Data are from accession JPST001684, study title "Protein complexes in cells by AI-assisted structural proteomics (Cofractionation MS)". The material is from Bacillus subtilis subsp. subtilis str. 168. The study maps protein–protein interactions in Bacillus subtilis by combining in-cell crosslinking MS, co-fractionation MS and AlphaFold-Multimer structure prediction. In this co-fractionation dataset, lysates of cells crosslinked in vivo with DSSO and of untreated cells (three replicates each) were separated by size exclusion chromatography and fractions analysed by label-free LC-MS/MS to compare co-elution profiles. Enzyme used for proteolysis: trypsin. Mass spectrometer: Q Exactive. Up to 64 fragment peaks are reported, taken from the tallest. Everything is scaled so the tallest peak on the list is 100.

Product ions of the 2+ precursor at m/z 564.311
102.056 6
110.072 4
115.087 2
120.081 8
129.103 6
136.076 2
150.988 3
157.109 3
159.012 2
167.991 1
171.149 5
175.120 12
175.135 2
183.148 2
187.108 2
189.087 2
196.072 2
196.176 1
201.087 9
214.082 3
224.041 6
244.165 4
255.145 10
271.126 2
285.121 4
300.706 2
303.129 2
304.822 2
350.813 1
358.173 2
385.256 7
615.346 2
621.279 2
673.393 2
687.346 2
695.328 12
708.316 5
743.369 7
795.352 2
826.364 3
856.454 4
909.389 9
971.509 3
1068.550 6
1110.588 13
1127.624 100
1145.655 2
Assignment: RLNETELPR (confident, 99%)
Modified residues: none | Elemental formula: C47H82N16O16 | Theoretical neutral mass: 1126.6095 Da | Bond coverage: 5 of 8 | Source protein: Carbamoyl phosphate synthase pyrimidine-specific small chain (pyrAA, P25993) | Position in protein: 143-151 | Taxon: Bacillus subtilis | Order not fixed by the main ion series: L2-E4, T5-E6
Explained peaks:
175.120: y1
385.256: y3
615.346: y5
971.509: y8
743.369: b6
856.454: b7
157.109: y1-H2O
255.145: y2-NH3
1127.624: prec
102.056: imm E